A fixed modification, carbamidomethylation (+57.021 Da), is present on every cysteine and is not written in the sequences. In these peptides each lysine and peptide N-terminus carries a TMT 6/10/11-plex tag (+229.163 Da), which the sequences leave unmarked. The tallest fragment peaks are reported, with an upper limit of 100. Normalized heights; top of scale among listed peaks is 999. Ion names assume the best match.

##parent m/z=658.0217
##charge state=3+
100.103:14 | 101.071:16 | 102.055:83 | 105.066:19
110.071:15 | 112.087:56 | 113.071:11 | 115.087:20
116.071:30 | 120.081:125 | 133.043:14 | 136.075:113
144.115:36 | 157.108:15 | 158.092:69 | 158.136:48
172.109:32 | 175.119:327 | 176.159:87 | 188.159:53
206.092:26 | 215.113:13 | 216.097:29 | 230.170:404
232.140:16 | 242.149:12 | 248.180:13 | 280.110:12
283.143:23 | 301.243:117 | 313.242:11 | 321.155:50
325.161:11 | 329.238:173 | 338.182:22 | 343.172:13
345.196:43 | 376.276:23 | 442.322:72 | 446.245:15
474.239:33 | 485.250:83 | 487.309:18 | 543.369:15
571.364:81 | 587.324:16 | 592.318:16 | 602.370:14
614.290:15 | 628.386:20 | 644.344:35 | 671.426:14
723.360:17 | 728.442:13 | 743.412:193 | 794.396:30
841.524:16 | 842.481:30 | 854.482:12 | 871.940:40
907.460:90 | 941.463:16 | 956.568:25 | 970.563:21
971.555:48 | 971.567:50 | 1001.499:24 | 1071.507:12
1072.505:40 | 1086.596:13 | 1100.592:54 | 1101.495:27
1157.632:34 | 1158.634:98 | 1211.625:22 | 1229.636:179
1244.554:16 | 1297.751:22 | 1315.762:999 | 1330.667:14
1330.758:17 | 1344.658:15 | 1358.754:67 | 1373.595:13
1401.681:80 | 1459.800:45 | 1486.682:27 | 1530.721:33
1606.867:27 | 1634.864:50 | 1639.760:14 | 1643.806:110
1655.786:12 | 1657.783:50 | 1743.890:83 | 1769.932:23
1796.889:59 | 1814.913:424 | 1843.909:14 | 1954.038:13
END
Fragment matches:
mz,ion
175.12,y(1)
338.18,y(2)
485.25,y(3)
614.29,y(4)
971.56,y(5)
1100.59,y(6)
1229.64,y(7)
1344.66,y(8)
1401.68,y(9)
1530.72,y(10)
1643.81,y(11)
329.24,b(1)
442.32,b(2)
571.36,b(3)
628.39,b(4)
743.41,b(5)
1001.50,b(7)
1358.75,b(8)
1634.86,b(10)
157.11,y(1)-18
158.09,y(1)-17
321.16,y(2)-17
1211.63,y(7)-18
301.24,a(1)
543.37,a(3)
1330.76,a(8)
1606.87,a(10)
102.06,immonium E
112.09,immonium R-17
120.08,immonium F
136.08,immonium Y
230.17,whole tag
Rank 1: VLEGDEEKEFYR 0.99
Modified residues: only the fixed ones; Formula: C83[13C]8H140N18[15N]2O28; Share of listed intensity explained: 46%; Cleavages seen: 11 of 11; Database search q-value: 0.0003; Residues the ladder does not order: none

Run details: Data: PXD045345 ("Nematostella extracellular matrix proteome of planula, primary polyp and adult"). Origin (species): Nematostella vectensis. Proteolysis: trypsin. MS/MS acquired on Q Exactive.